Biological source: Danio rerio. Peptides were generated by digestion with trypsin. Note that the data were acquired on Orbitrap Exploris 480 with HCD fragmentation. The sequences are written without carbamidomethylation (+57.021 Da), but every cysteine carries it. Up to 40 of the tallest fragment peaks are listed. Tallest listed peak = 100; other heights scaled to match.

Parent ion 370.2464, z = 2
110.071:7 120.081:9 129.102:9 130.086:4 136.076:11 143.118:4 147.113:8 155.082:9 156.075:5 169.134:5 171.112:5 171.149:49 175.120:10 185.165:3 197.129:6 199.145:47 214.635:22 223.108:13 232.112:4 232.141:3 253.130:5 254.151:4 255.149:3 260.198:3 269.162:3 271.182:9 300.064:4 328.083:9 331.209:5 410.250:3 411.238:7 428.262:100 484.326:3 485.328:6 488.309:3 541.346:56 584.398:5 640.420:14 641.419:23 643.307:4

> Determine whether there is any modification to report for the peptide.
None to report.

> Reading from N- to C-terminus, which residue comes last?
R (arginine).

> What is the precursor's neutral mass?
First m/z − 1.00728, then × 2: 738.478 Da.

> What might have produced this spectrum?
{"VVIPVGR": "99%"}

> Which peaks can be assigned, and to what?
169.134  internal-PV-CO
171.149  a2
175.120  y1
197.129  internal-PV
199.145  b2
214.635  y4++
232.141  y2
254.151  internal-PVG
331.209  y3
410.250  y4-H2O
411.238  y4-NH3
428.262  y4
541.346  y5
640.420  y6

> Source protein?
Epiplakin isoform X1 (eppk1, A0AC58HX54), residues 1116 to 1122.

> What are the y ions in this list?
y1, y2, y3, y4, y5 and y6.

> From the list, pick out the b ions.
b2.

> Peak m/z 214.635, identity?
Identity of m/z 214.635: y4++ - the last 4 residues (PVGR), charge 2+.